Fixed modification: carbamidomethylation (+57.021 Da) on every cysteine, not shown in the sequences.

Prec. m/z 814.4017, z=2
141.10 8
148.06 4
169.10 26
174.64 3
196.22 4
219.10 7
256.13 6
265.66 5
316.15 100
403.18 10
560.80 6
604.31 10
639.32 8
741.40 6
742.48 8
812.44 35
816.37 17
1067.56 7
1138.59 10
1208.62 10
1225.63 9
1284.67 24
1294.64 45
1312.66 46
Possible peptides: {"EGKQRAAAPSAASSPAE": 0.90}
Elemental formula: C66H110N22O26; Calculated mass: 1626.7962 Da; Share of listed intensity explained: 91%; Cleavages seen: 8 of 16; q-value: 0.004; Protein match: Golgb1 protein (Golgb1, B2RWW2); Residues: 2839-2855; Organism: Mus musculus; Precursor neutral mass: 1626.789 Da; Residues whose order the peaks leave open: E1-A7, P9-A11
Fragment matches: 316.15 y(3)+; 1312.66 b(14)+; 1294.64 b(14)-H2O+; 812.44 b(8)+; 169.10 internal-AP; 1284.67 a(14)+; 816.37 y(9)+; 403.18 y(4)+; 604.31 b(13)-H2O++; 1138.59 b(12)+; 1225.63 b(13)+; 141.10 internal-AP-CO; 1067.56 b(11)+; 219.10 y(2)+; 560.80 b(12)-H2O++; 741.40 b(7)+; 256.13 internal-APS; 148.06 y(1)+

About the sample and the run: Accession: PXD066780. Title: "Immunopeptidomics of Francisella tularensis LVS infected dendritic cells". MHC-II (I-Ab) complexes were immunoprecipitated with Y-3P antibody, acid-eluted and cleaned by SCX and C18 solid-phase extraction. Bacterial pellets were lysed in SDC and digested with Lys-C/trypsin. Nano-LC C18 reversed phase with positive-mode HCD DDA on a Q Exactive. Take into account that no protease digestion was applied to these peptides. Which instrument? Q Exactive.